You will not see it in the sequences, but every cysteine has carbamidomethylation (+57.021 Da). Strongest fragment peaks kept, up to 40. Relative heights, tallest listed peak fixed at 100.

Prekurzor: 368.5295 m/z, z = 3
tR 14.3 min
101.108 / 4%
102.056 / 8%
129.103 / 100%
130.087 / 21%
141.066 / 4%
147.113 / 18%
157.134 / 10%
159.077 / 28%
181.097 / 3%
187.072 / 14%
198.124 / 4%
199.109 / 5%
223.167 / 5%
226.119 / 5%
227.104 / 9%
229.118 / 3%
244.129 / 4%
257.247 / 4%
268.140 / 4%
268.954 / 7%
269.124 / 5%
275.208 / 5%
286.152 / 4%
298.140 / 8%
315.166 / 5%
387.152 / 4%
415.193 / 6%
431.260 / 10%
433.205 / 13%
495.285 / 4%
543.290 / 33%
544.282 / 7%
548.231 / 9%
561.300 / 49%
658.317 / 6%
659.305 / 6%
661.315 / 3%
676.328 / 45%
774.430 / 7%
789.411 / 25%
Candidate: KDALDEREK
Reliability: 0.99
Molecular formula: C45H78N14O18
Calculated mass: 1102.5619 Da
Precursor error: +4.4 ppm
Intensity explained: 79%
Protein: Ribonuclease Y (rny, A0AA87NRX5)
Location: 116-124
Precursor neutral mass: 1102.567 Da
Fragment annotation:
101.108 / 4% [a1]
102.056 / 8% [E immonium]
129.103 / 100% [y1-18]
130.087 / 21% [y1-17]
141.066 / 4% [?]
147.113 / 18% [y1]
157.134 / 10% [?]
159.077 / 28% [internal-DA-28]
181.097 / 3% [?]
187.072 / 14% [internal-DA]
198.124 / 4% [?]
199.109 / 5% [?]
223.167 / 5% [?]
226.119 / 5% [b2-18]
227.104 / 9% [b2-17]
229.118 / 3% [internal-LD]
244.129 / 4% [b2]
257.247 / 4% [?]
268.140 / 4% [internal-ER-18]
268.954 / 7% [?]
269.124 / 5% [?]
275.208 / 5% [?]
286.152 / 4% [internal-ER]
298.140 / 8% [b3-17]
315.166 / 5% [b3]
387.152 / 4% [?]
415.193 / 6% [internal-ERE]
431.260 / 10% [?]
433.205 / 13% [?]
495.285 / 4% [?]
543.290 / 33% [y4-18]
544.282 / 7% [?]
548.231 / 9% [?]
561.300 / 49% [y4]
658.317 / 6% [y5-18]
659.305 / 6% [y5-17]
661.315 / 3% [?]
676.328 / 45% [y5]
774.430 / 7% [?]
789.411 / 25% [y6]

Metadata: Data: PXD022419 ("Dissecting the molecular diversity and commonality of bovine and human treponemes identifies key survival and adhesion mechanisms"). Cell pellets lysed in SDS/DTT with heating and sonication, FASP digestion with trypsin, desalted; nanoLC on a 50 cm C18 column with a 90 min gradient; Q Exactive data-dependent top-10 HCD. Sample conditions: organism: Treponema sp. T19; material: cell pellet. The protease here was trypsin. Instrument = Q Exactive.